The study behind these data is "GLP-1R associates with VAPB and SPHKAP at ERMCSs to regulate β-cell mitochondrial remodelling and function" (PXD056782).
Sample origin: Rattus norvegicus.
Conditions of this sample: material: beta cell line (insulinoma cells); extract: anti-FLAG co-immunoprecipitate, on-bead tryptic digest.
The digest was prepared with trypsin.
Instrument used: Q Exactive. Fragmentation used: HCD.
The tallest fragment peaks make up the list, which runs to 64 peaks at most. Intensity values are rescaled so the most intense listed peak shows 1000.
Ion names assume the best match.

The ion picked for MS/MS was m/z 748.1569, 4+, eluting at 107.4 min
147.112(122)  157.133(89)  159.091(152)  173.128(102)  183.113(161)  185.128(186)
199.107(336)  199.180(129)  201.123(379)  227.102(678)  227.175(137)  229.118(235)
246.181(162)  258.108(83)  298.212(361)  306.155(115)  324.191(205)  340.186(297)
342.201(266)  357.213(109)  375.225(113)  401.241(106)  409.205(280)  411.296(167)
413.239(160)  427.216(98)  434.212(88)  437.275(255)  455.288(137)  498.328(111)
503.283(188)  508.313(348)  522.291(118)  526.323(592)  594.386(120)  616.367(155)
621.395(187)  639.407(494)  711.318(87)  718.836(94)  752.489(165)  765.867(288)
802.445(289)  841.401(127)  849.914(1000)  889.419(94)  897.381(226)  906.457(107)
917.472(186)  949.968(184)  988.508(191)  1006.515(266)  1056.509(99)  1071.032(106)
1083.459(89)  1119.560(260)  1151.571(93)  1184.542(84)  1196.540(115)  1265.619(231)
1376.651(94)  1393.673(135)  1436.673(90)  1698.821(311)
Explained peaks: 147.112 (y1 +K) | 246.181 (y2 +V) | 375.225 (y3 +E) | 503.283 (y4 +Q) | 616.367 (y5 +L) | 802.445 (y6 +W) | 917.472 (y7 +D) | 988.508 (y8 +A) | 1151.571 (y9 +Y) | 1265.619 (y10 +N) | 1393.673 (y11 +Q) | 765.867 (y12++ +H) | 1698.821 (y14 +PA) | 849.914 (y14++) | 906.457 (y15++ +I) | 949.968 (y16++ +S) | 1006.515 (y17++ +L) | 1071.032 (y18++ +E) | 1119.560 (y19++ +P) | 229.118 (b2 +EV) | 342.201 (b3 +L) | 455.288 (b4 +L) | 526.323 (b5 +A) | 639.407 (b6 +L) | 752.489 (b7 +L) | 357.213 (y3-H2O) | 1376.651 (y11-NH3) | 841.401 (y14-NH3++) | 324.191 (b3-H2O) | 437.275 (b4-H2O) | 508.313 (b5-H2O) | 621.395 (b6-H2O) | 201.123 (a2) | 498.328 (a5) | 157.133 (int. LA-CO) | 185.128 (int. LA) | 199.107 (int. PE-CO) | 199.180 (int. LL-CO) | 227.102 (int. PE) | 227.175 (int. LL) | 258.108 (int. QE) | 298.212 (int. LLA) | 306.155 (int. PAH) | 340.186 (int. LPE) | 411.296 (int. LLAL) | 427.216 (int. PELS) | 434.212 (int. PAHQ) | 711.318 (int. PAHQNY) | 159.091 (W immonium)
Top candidate: EVLLALLPELSIPAHQNYADWLQEVK
ID confidence: near certain, 99%
Modifications: none
Molecular formula: C139H217N33O40
Calculated monoisotopic mass: 2988.5961 Da
Precursor error: +0.8 ppm
Protein match: Ribosome-binding protein 1 (Rrbp1, F1M853)
Protein positions: 1112-1137
Protein's organism: Rattus norvegicus
Residues whose order the peaks leave open: E1-V2, P13-A14